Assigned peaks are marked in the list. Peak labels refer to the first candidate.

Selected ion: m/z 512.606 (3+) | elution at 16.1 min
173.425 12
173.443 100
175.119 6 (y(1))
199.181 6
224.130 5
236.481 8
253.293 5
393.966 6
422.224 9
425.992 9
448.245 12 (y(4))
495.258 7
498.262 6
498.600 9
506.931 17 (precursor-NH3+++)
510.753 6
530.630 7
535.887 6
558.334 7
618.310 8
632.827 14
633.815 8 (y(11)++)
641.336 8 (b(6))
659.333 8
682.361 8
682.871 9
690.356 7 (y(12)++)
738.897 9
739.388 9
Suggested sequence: RIAGQDRYQTATR
Assignment confidence: 0.90
Modifications: none
Theoretical neutral mass: 1534.7964 Da
Matched intensity: 18%
Backbone bonds with an ion: 5 of 12
From protein: Cell wall protein cwp22 (cwp22, Q183E7)
Residues: 444-456
Order taken from the database: A3-D6, R7-Q9, T10-T12

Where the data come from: The origin of the sample is Clostridioides difficile 630. Recorded for this sample: strain: 630; material: cell lysate; extract: RNA-bait pull-down eluate (streptavidin beads). Digested with trypsin. Spectra were acquired by HCD fragmentation; the instrument was Orbitrap Fusion.